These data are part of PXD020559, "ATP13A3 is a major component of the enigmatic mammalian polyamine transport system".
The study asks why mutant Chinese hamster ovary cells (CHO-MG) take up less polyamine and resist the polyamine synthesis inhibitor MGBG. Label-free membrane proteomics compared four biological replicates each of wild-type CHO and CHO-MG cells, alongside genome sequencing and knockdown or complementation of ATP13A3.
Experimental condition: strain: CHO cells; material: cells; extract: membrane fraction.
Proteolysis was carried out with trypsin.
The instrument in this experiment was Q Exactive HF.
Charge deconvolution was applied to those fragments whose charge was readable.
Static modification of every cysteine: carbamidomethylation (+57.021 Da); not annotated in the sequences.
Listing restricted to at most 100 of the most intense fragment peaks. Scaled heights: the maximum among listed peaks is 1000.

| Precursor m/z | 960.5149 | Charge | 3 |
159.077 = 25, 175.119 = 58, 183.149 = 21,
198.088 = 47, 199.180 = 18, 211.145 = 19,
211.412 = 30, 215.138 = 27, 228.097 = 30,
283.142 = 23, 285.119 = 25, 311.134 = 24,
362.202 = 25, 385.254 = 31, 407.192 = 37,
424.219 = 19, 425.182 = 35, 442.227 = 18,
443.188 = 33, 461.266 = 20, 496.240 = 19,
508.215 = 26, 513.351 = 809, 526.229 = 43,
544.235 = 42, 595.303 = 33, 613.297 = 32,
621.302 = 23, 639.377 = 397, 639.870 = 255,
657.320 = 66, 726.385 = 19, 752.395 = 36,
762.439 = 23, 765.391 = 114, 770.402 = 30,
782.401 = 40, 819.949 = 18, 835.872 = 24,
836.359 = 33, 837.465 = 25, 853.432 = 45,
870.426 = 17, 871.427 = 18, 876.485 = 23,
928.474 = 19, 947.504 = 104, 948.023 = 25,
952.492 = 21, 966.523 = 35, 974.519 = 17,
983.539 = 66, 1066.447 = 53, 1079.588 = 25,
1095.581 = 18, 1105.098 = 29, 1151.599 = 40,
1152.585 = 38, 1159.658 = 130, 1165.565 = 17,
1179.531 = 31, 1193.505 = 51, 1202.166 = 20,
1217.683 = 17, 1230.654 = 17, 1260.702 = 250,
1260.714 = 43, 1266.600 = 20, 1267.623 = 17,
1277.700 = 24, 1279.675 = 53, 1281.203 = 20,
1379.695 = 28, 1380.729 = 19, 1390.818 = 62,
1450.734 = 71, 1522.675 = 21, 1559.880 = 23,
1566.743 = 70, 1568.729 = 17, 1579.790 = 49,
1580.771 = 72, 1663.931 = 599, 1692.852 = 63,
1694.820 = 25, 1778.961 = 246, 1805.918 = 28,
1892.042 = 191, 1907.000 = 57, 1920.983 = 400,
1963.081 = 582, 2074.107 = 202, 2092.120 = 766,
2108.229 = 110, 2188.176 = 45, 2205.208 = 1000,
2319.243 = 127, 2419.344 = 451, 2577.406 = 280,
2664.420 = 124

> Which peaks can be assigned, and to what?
{"175.119": "y1", "385.254": "y3", "513.351": "y4", "1390.818": "y12", "1663.931": "y14", "1778.961": "y15", "1892.042": "y16", "1963.081": "y17", "2092.120": "y18", "2205.208": "y19", "1159.658": "y20^2+", "2419.344": "y21", "1260.702": "y22^2+", "2577.406": "y23", "2664.420": "y24", "2074.107": "y18-H2O", "2188.176": "y19-NH3", "198.088": "b3-H2O", "285.119": "b4-H2O", "443.188": "b6-H2O", "544.235": "b7-H2O", "657.320": "b8-H2O", "770.402": "b9-H2O", "159.077": "internal-SA", "183.149": "internal-LP-CO", "211.145": "internal-LP", "215.138": "internal-TL", "442.227": "internal-PTDK"}

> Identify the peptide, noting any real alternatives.
  GSASGTTLLEALDCILPPTRPTDKPLR (prob. 0.99)

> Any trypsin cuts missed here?
No site was missed.